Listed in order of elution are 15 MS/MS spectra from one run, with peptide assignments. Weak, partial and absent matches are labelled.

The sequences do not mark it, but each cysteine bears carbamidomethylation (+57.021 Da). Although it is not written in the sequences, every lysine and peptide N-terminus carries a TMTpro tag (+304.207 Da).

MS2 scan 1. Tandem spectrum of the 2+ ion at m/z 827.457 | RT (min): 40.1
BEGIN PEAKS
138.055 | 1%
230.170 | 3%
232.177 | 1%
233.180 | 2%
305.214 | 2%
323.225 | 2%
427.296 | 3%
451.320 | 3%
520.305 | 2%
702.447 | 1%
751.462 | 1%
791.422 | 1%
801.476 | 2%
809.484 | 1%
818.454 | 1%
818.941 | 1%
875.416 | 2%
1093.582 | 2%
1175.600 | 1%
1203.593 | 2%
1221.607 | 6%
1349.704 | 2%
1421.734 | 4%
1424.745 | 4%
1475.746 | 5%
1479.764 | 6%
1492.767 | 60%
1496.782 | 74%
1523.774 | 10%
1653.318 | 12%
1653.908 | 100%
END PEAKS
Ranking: {"QQYESVAAK with a sodium ion in place of a proton (+21.982 Da); the site is not settled": "40%"}
Fragment assignments:
mz,ion
305.214,cleaved tag
451.320,y1
818.454,prec-H2O²⁺
818.941,prec-NH3²⁺
875.416,b4
1093.582,y7
1175.600,a8
1203.593,b8
1653.908,prec

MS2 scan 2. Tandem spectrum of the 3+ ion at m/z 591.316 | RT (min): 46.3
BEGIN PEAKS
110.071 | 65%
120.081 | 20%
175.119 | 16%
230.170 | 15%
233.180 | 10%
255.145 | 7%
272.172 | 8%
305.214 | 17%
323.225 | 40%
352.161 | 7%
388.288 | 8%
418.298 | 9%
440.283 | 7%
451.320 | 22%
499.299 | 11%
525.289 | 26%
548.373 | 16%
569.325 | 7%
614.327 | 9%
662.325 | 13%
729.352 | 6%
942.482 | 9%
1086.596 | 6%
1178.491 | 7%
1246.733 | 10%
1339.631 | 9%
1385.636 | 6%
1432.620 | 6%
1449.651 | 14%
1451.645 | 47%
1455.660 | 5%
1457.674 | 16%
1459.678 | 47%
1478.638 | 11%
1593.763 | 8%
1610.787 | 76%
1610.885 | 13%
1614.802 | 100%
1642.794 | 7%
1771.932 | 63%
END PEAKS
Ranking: {"LQTASDESYK + a sodium ion in place of a proton (+21.982 Da) (site open)": "40%"}
Fragment assignments:
mz,ion
305.214,cleaved tag
418.298,b1
451.320,y1
942.482,b6
1771.932,prec

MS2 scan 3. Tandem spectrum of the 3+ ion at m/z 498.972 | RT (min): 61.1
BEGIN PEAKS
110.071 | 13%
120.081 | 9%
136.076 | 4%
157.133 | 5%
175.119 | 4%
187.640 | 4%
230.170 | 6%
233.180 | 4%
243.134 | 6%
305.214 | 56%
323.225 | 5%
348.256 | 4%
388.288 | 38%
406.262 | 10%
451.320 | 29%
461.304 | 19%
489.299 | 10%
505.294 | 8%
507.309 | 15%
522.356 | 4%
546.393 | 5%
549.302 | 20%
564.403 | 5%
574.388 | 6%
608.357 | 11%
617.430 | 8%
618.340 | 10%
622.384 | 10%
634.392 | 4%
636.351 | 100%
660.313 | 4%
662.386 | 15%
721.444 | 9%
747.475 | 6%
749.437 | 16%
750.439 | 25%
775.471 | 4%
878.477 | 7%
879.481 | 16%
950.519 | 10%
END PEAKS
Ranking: none found

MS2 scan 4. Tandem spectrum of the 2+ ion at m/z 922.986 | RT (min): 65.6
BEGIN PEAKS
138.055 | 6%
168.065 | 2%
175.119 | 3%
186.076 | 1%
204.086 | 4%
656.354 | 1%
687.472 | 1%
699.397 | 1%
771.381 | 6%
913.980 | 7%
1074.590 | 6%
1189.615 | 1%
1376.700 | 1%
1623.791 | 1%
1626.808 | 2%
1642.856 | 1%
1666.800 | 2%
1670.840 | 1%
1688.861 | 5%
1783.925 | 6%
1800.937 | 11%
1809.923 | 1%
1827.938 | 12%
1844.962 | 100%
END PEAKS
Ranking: {"SLEDALNQTATVTR + a sodium ion in place of a proton (+21.982 Da) (site open)": "40%"}
Fragment assignments:
mz,ion
175.119,y1
656.354,b3
771.381,b4
913.980,prec-H2O²⁺
1074.590,y10
1189.615,y11
1642.856,a13
1670.840,b13
1844.962,prec

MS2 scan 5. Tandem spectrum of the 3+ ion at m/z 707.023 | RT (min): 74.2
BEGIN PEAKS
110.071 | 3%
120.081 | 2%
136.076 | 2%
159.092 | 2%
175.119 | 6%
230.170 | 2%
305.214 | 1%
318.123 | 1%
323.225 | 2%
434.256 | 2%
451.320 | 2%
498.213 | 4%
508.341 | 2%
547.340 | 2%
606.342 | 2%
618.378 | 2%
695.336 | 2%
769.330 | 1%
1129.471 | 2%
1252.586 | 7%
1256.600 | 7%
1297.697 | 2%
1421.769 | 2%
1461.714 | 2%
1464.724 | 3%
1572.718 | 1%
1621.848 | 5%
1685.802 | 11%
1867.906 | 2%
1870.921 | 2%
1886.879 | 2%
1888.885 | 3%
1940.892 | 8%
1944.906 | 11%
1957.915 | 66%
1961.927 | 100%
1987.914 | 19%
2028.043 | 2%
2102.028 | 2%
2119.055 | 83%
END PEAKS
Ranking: none found

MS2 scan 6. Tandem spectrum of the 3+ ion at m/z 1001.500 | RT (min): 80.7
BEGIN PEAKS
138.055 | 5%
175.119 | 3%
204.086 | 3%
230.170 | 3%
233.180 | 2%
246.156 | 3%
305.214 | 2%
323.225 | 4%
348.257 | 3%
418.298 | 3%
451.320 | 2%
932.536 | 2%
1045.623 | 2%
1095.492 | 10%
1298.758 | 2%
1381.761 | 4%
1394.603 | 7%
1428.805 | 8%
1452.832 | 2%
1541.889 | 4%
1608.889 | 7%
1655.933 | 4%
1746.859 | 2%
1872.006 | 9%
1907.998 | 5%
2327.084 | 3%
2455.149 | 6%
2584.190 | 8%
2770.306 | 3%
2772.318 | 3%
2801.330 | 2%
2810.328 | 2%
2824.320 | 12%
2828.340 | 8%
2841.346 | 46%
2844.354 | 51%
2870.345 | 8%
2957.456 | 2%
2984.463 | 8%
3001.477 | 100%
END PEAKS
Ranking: no confident match

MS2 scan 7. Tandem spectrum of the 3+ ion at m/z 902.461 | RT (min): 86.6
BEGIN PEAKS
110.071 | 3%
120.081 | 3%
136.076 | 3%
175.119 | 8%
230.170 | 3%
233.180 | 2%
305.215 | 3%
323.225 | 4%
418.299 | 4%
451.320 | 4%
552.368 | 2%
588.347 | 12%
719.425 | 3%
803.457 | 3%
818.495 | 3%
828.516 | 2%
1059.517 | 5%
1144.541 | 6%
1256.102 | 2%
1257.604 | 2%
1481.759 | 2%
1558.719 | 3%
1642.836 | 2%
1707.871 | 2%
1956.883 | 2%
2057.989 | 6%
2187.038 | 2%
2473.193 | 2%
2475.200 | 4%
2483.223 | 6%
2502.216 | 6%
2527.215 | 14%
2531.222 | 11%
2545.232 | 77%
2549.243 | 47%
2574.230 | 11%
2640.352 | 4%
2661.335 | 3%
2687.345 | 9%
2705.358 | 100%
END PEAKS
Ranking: {"LTEAVVTEYLNSGNANDAVSGVR, carrying a sodium ion in place of a proton (+21.982 Da) at an undetermined site": "40%"}
Fragment assignments:
mz,ion
136.076,immonium Y
175.119,y1
305.215,cleaved tag
418.299,b1
588.347,y6
719.425,b4
818.495,b5
1059.517,y11
1144.541,y22²⁺
2057.989,y20
2187.038,y21
2705.358,prec

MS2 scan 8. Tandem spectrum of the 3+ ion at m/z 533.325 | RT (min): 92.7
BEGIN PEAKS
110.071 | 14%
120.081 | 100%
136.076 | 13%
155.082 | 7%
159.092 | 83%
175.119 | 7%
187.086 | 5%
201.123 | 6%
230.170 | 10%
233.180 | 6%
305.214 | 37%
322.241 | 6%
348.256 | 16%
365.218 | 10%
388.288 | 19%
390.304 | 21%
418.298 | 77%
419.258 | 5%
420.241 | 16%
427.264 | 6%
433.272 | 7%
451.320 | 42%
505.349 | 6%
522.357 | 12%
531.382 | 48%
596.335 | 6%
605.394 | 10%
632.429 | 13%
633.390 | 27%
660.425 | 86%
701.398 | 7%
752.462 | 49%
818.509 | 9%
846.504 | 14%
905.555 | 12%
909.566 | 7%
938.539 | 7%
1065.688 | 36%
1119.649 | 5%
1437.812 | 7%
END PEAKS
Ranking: {"IIEWFT[Dehydrated]AK": "90%"}
Share of listed intensity explained: 70%; Bond coverage: 7 of 7; Protein: Ectonucleotide pyrophosphatase/phosphodiesterase family member 5 (Enpp5, P84039)
Fragment assignments:
mz,ion
120.081,immonium F
155.082,internal-T[Dehydrated]A
159.092,immonium W
305.214,cleaved tag
390.304,a1
418.298,b1
451.320,y1
522.357,y2
531.382,b2
605.394,y3
632.429,a3
660.425,b3
752.462,y4
818.509,a4
846.504,b4
938.539,y5

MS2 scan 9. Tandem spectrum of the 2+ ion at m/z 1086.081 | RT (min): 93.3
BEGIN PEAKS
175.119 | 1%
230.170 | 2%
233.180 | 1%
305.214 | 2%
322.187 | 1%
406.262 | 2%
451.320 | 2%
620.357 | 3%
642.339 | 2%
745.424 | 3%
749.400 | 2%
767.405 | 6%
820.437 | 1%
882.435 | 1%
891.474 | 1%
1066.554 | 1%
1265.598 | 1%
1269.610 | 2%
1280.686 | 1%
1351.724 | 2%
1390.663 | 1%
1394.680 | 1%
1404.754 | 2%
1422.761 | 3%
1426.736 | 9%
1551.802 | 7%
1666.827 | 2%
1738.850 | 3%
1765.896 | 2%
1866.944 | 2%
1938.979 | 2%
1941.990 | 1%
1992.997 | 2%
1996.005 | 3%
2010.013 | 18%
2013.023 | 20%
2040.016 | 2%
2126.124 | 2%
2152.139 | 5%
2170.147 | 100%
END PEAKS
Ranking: {"TVDEAATLALDYMK with a sodium ion in place of a proton (+21.982 Da); the site is not settled": "90%"}
Protein: Isoaspartyl peptidase/L-asparaginase (Asrgl1, Q8VI04)
Fragment assignments:
mz,ion
305.214,cleaved tag
406.262,b1
451.320,y1
620.357,b3
745.424,y3
749.400,b4
767.405,y11-H2O²⁺
820.437,b5
882.435,y4
891.474,b6
1066.554,y6
1280.686,y8
1351.724,y9
1404.754,y10-H2O
1422.761,y10
1426.736,b11
1551.802,y11
1666.827,y12
1765.896,y13

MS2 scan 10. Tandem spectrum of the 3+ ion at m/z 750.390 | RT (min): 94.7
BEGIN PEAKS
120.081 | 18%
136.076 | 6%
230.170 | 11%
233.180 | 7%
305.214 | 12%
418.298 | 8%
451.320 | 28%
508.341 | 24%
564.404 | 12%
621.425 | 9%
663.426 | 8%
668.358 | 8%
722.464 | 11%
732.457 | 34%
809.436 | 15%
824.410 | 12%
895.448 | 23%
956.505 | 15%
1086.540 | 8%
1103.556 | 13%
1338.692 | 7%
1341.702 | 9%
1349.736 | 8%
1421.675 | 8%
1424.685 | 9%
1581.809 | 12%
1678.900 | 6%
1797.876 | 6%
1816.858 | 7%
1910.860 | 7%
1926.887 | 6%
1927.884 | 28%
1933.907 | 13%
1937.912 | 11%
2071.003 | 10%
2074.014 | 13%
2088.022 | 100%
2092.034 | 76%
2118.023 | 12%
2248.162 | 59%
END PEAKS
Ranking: {"FTDEYQLFEELGK plus a sodium ion in place of a proton (+21.982 Da), site not determined": "40%"}
Fragment assignments:
mz,ion
120.081,immonium F
136.076,immonium Y
305.214,cleaved tag
451.320,y1
508.341,y2
621.425,y3
668.358,b3
732.457,y4-H2O
1581.809,y10
1797.876,y12

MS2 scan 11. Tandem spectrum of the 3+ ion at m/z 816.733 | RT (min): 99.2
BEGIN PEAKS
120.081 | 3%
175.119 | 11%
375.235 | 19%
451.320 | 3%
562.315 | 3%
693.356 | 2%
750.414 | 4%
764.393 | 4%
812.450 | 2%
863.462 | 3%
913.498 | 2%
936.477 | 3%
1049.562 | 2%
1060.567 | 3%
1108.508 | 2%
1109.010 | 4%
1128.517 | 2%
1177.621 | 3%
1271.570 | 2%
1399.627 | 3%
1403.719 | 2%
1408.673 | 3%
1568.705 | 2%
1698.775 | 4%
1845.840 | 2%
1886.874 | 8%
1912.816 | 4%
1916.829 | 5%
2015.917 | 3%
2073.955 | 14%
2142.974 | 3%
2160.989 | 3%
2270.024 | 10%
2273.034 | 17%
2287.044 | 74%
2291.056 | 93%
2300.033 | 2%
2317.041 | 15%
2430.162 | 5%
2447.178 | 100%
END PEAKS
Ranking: {"QEMAVCPEQLGEFLDSLR, carrying a sodium ion in place of a proton (+21.982 Da) at an undetermined site": "90%"}
Protein: N-terminal EF-hand calcium-binding protein 2 (Necab2, F1LQY6)
Fragment assignments:
mz,ion
120.081,immonium F
175.119,y1
375.235,y3
562.315,b2
693.356,b3
750.414,y6
764.393,b4
863.462,b5
936.477,y8
1049.562,y9
1177.621,y10
1271.570,b8
1399.627,b9
1408.673,y12-NH3
1568.705,y13-NH3
1698.775,b12
1845.840,b13
1886.874,y16
2015.917,y17
2073.955,b15
2142.974,b16-H2O
2160.989,b16

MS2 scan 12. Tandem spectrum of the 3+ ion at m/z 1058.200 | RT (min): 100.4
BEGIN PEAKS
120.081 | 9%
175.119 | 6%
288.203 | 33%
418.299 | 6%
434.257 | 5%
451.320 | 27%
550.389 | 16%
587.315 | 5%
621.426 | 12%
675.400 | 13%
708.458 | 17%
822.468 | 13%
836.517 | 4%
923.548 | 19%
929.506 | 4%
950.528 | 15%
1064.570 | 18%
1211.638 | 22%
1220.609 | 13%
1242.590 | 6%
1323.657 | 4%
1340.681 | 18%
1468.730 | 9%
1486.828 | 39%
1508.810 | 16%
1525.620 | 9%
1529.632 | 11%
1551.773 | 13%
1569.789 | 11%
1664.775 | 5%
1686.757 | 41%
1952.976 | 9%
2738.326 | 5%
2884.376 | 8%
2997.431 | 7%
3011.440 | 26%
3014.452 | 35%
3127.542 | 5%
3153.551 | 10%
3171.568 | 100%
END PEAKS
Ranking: not identified

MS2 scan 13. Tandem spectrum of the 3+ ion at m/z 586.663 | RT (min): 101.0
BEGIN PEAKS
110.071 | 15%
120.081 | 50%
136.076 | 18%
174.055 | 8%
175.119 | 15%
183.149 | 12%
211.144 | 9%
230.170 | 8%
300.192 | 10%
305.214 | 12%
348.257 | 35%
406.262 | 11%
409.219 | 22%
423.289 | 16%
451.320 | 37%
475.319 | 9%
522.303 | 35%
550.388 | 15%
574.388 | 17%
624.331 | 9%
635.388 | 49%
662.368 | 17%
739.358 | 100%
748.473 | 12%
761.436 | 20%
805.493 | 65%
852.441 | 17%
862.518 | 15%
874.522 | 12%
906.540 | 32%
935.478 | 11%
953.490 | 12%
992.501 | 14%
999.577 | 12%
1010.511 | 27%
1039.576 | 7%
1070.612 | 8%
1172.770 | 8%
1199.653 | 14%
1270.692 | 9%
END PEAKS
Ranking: {"TW[Dioxidation]DLTGLLLFSR": "90%"}
Share of listed intensity explained: 60%; Bond coverage: 10 of 11; Protein: Contactin-associated protein 1 (Cntnap1, P97846)
Fragment assignments:
mz,ion
120.081,immonium F
175.119,y1
305.214,cleaved tag
406.262,b1
409.219,y3
522.303,y4
624.331,b2
635.388,y5
739.358,b3
748.473,y6
805.493,y7
852.441,b4
906.540,y8
935.478,b5-H2O
953.490,b5
992.501,b6-H2O
1010.511,b6

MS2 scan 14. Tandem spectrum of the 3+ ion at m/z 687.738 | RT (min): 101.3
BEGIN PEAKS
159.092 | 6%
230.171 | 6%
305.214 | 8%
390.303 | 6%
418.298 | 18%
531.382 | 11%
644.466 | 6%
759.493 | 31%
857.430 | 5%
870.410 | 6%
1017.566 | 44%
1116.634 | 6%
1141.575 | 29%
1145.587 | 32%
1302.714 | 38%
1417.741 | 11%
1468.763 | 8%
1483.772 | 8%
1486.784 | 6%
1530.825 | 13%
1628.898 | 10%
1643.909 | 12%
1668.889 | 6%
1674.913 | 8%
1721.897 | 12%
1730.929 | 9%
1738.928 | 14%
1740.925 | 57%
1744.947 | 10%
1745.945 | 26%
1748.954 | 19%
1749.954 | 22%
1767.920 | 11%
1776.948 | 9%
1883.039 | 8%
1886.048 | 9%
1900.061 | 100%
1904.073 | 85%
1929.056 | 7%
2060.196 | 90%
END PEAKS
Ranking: unknown

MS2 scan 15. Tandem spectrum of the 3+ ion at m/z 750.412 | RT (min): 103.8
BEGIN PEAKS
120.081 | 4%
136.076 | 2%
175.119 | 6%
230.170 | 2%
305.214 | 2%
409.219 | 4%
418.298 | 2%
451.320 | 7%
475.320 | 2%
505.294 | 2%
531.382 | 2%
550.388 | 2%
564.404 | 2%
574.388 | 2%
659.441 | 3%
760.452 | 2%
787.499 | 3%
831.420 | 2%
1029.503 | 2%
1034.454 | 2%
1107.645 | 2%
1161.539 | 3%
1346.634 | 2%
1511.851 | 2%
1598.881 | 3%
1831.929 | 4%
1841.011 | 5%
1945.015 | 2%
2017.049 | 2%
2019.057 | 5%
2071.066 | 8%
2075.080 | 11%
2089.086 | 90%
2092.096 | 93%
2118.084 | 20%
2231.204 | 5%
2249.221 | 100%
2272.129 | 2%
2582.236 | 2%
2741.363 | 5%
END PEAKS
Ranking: not identified

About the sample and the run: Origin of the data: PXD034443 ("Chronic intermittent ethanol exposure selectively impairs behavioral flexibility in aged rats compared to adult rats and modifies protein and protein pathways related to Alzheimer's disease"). Species sampled: Rattus norvegicus. Sample conditions: material: hippocampus; time: aged (70 weeks old at start); tmt mix: ethanol gavage and water gavage rats; fraction: 24. Proteins were proteolysed with trypsin. The measurements were made on Q Exactive HF.